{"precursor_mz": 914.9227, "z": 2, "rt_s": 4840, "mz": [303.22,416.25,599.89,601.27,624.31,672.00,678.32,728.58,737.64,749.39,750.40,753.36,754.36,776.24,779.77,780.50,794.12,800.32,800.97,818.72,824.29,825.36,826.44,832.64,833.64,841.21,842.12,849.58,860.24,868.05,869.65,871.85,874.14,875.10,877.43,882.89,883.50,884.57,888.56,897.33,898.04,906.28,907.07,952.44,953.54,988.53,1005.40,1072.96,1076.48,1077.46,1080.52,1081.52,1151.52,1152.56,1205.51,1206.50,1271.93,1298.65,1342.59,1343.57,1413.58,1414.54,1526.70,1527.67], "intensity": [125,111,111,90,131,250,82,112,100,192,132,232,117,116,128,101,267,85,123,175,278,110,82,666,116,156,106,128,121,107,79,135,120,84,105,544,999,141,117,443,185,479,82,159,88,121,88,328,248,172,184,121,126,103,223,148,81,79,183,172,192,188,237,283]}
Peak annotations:
* 303.22 = y2
* 416.25 = y3
* 624.31 = b5
* 672.00 = y11 2+
* 678.32 = y5
* 728.58 = y12 2+
* 749.39 = y6
* 753.36 = b6
* 754.36 = b6 isotope
* 794.12 = y13 2+
* 824.29 = b7
* 825.36 = b7 isotope
* 832.64 = b14 2+
* 877.43 = y7
* 906.28 = parent-H2O 2+
* 952.44 = b8
* 953.54 = b8 isotope
* 1005.40 = y8
* 1076.48 = y9
* 1077.46 = y9 isotope
* 1080.52 = b9
* 1081.52 = b9 isotope
* 1151.52 = b10
* 1152.56 = b10 isotope
* 1205.51 = y10
* 1206.50 = y10 isotope
* 1298.65 = b11
* 1342.59 = y11
* 1343.57 = y11 isotope
* 1413.58 = b12
* 1414.54 = b12 isotope
* 1526.70 = b13
First choice: LEMIHEAQQAM[+15.9949]DIHF (almost certain, 99%)
Modified residues: oxidation on M11
Formula: C79H121N21O25S2
Calculated mass: 1827.8284 Da
Error: +1.3 ppm
Share of listed intensity explained: 51%
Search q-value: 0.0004
Species: Homo sapiens
Order not fixed by the main ion series: L1-E2

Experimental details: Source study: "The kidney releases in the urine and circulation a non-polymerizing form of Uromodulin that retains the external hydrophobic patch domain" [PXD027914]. The sample is from Homo sapiens. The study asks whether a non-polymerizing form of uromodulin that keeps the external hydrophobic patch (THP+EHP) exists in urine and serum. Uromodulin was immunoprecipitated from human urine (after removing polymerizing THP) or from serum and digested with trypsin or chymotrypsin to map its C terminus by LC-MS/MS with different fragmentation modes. Recorded for this sample: method: Orbitrap Fusion Lumos, chymotrypsin digest, CID. Proteolytic enzyme: chymotrypsin. Fragmentation mode: CID. MS2 resolution: low (0.5 m/z tolerance).